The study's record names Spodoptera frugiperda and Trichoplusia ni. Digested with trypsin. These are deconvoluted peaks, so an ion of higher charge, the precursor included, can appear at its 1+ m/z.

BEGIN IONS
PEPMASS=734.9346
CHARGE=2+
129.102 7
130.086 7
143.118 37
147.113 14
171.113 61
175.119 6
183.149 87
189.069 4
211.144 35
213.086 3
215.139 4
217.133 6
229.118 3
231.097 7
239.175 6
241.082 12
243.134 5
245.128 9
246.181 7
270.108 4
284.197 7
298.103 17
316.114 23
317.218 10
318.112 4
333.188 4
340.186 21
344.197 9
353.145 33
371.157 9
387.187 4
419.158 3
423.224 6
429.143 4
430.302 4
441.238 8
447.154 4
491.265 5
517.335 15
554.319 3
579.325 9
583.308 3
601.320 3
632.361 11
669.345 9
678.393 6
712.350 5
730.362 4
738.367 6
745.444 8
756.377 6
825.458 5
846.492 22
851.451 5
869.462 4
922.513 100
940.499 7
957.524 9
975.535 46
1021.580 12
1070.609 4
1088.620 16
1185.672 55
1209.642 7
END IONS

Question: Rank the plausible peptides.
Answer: AVIPIETLDSLAVK
P(correct): 99%

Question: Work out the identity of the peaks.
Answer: {"147.113": "y1", "246.181": "y2", "317.218": "y3", "430.302": "y4", "517.335": "y5", "632.361": "y6", "745.444": "y7", "846.492": "y8", "975.535": "y9", "1088.620": "y10", "1185.672": "y11", "171.113": "b2", "284.197": "b3", "129.102": "y1-H2O", "130.086": "y1-NH3", "957.524": "y9-H2O", "1070.609": "y10-H2O", "143.118": "a2", "340.186": "PIE internal", "387.187": "DSLA internal", "554.319": "PIETL internal", "669.345": "PIETLD internal"}

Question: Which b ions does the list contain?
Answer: b2 and b3.

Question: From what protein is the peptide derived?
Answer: DNA primase large subunit (SFRICE_007768, A0A2H1WHY5, Spodoptera frugiperda), residues 275 to 288; it is shared, with other genes numbering 1.

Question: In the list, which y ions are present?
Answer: y1, y2, y3, y4, y5, y6, y7, y8, y9, y10 and y11.